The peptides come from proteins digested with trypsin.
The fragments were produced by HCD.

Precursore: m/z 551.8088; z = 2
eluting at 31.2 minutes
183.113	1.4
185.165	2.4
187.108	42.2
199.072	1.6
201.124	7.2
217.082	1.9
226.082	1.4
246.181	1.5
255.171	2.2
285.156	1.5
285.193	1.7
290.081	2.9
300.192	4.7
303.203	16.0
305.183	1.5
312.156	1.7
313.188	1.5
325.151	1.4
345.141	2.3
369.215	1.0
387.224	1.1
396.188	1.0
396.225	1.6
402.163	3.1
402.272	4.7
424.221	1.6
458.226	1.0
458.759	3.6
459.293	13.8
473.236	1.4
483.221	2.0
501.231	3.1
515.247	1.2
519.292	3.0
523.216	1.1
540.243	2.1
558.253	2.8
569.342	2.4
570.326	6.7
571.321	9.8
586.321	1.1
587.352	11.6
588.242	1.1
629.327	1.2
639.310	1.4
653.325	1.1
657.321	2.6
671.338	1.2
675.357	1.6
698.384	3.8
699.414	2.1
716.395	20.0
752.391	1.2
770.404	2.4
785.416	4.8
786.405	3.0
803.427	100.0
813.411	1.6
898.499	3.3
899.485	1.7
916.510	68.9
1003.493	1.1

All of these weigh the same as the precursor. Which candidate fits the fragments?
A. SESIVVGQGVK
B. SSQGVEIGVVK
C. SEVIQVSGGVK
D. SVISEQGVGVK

Option: D; peptide: SVISEQGVGVK. Compare the matched b and y ions: 4 for A, 2 for B, 3 for C and 12 for D.

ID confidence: high
Interpreted peaks: 183.113 [IS-H2O internal] | 187.108 [b2] | 199.072 [SE-H2O internal] | 201.124 [IS internal] | 217.082 [SE internal] | 246.181 [y2] | 285.156 [QGV internal] | 285.193 [y3-H2O] | 300.192 [b3] | 303.203 [y3] | 313.188 [GVGV internal] | 345.141 [SEQ internal] | 369.215 [b4-H2O] | 387.224 [b4] | 402.163 [SEQG internal] | 402.272 [y4] | 458.226 [ISEQ internal] | 458.759 [y9²⁺] | 459.293 [y5] | 570.326 [y6-NH3] | 587.352 [y6] | 698.384 [y7-H2O] | 716.395 [y7] | 785.416 [y8-H2O] | 786.405 [y8-NH3] | 803.427 [y8] | 898.499 [y9-H2O] | 899.485 [y9-NH3] | 916.510 [y9]